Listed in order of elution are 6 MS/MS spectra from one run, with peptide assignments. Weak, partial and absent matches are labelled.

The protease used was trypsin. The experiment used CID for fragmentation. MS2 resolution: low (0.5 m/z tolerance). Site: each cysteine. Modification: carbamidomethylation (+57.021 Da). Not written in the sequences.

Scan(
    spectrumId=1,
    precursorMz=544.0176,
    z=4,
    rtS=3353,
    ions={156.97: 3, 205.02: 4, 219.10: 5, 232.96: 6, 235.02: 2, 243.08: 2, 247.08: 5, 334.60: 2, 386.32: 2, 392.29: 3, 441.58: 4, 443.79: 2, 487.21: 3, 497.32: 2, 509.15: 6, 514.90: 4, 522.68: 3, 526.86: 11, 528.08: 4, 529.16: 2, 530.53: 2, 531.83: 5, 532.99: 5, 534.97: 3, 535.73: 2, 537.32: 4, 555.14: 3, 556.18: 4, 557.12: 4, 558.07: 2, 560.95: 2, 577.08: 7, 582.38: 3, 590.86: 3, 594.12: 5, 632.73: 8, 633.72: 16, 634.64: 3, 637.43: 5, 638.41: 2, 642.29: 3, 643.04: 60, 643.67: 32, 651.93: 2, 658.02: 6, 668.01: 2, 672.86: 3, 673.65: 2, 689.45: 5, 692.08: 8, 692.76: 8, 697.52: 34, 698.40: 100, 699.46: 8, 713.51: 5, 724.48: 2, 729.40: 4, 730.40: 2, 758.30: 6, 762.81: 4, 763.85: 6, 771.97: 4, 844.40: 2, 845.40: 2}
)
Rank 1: no confident match

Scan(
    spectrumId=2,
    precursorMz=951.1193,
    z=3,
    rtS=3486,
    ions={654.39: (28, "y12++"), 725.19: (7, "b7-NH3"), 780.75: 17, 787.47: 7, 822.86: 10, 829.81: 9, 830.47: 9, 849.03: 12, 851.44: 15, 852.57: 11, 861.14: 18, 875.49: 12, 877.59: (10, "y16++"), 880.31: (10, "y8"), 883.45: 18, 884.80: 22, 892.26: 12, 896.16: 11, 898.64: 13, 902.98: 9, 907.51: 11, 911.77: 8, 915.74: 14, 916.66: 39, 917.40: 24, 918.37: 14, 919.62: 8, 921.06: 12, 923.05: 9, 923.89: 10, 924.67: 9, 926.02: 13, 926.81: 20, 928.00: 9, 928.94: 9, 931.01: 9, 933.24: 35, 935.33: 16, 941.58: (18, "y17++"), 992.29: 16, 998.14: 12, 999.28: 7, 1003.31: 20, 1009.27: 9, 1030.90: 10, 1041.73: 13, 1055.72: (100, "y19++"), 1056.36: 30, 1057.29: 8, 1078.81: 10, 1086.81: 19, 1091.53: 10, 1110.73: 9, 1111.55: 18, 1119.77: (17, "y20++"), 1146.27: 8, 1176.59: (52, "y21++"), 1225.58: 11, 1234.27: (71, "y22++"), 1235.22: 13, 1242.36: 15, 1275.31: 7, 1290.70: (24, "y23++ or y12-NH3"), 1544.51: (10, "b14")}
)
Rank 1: EAALN[Deamidated]NQPMQVM[Oxidation]AEPSNEPAPALFHK - leaning / EAALN[Deamidated]NQPM[Oxidation]QVMAEPSNEPAPALFHK - doubtful
Localization is not certain.

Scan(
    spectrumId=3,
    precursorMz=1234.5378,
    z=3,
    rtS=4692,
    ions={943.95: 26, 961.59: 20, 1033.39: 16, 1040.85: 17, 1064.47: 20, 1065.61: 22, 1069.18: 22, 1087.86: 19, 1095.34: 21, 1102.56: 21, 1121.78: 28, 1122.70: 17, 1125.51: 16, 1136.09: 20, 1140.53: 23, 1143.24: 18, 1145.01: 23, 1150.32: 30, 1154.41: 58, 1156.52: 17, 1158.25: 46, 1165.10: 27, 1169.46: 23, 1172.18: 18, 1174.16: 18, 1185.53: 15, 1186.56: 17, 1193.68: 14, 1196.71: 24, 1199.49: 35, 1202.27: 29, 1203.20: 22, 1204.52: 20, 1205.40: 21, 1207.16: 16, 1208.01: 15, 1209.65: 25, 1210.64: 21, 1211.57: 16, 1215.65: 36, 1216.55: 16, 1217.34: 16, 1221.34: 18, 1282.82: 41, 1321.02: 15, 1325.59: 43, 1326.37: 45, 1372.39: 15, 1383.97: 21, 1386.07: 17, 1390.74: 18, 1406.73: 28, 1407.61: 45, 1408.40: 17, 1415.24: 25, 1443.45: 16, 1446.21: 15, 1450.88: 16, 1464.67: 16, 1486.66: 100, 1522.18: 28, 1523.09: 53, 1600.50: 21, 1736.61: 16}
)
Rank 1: unidentified

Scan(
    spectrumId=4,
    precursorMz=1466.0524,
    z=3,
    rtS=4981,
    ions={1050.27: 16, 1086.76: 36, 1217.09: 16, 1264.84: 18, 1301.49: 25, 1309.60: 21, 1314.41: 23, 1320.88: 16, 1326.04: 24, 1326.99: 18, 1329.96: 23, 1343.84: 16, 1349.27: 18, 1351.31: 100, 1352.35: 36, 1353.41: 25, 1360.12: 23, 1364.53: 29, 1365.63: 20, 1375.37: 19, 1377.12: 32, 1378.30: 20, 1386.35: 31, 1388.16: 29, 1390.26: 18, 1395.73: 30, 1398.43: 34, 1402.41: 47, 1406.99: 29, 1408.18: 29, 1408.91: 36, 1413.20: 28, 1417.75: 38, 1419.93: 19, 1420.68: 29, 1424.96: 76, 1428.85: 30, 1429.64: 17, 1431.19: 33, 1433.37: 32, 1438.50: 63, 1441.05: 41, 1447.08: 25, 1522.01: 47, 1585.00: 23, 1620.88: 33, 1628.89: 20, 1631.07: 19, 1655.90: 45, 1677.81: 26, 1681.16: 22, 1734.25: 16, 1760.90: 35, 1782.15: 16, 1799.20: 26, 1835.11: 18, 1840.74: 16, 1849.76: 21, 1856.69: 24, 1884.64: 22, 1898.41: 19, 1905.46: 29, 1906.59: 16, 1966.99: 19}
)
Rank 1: no confident match

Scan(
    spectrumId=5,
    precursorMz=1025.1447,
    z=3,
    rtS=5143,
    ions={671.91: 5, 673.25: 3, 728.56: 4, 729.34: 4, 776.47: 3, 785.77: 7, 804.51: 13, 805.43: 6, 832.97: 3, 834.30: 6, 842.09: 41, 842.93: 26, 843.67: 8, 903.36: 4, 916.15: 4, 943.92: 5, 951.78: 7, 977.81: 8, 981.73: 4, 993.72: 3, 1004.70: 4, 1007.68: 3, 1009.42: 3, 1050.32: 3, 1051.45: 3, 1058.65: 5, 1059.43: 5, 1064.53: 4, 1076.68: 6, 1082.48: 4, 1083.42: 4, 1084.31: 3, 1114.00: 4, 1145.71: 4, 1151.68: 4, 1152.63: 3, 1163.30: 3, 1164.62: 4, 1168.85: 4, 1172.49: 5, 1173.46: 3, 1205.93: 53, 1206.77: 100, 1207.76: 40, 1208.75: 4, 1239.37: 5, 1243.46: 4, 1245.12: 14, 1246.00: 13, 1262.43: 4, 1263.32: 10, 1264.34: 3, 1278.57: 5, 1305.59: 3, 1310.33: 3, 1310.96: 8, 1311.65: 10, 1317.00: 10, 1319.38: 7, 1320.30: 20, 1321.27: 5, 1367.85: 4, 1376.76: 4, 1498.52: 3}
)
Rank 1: no reliable match

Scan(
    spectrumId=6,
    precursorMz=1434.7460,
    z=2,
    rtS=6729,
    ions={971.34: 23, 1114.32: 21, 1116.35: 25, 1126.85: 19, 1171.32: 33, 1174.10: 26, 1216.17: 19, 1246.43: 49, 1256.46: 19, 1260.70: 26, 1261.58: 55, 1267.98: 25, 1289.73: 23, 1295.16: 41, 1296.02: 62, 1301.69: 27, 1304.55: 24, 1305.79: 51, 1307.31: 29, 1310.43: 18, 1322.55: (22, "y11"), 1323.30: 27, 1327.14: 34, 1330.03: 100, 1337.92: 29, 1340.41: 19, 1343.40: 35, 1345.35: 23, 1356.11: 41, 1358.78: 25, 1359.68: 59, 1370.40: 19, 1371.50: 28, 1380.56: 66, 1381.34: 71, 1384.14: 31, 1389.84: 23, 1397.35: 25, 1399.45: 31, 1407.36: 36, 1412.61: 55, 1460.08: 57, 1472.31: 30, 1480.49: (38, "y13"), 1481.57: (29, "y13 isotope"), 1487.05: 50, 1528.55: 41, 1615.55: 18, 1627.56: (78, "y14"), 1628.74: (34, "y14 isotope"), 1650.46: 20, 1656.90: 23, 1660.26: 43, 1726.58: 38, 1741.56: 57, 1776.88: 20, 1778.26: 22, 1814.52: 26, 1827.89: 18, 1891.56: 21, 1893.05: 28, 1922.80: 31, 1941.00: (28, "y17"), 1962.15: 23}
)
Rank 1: LQPNLYVVAELFTGSEELDNIFVTR picked at isotope +1 - tentative